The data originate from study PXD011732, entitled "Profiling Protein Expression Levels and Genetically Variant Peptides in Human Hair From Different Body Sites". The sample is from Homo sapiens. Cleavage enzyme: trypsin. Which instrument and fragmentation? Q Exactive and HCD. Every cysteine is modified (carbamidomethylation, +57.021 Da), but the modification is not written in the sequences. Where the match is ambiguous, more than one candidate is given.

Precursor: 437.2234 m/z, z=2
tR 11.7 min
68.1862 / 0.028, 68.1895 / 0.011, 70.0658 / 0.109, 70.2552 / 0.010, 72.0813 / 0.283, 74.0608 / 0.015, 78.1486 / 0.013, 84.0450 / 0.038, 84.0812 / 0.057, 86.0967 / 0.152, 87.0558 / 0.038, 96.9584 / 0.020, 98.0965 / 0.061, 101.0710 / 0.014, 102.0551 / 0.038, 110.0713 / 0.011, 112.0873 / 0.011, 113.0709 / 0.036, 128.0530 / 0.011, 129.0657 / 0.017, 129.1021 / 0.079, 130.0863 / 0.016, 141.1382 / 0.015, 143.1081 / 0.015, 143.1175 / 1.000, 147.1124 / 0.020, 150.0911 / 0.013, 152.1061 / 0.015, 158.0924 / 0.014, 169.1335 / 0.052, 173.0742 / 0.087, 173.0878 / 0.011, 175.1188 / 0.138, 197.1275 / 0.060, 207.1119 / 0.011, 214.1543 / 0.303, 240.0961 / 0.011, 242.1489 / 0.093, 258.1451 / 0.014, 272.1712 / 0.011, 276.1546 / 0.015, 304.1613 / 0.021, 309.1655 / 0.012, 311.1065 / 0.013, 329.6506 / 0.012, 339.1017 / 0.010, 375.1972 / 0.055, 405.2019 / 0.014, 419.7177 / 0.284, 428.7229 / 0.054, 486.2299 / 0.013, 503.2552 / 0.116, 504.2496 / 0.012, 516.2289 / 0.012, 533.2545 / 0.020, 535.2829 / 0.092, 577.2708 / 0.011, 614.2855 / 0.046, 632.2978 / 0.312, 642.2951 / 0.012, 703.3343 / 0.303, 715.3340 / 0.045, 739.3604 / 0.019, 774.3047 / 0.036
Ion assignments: 632.2978: y_5 | 214.1543: a_2 | 86.0967: immonium L/I | 175.1188: y_1 | 503.2552: y_4 | 242.1489: b_2 | 614.2855: y_5-H2O | 84.0450: immonium E-H2O | 102.0551: immonium E | 304.1613: y_2 | 101.0710: immonium Q | 158.0924: y_1-NH3 | 486.2299: y_4-NH3 | 112.0873: immonium R-NH3
Possible sequences: {"LQEAQER": "toss-up, 50%", "QLQEAER": "long shot, 10%"}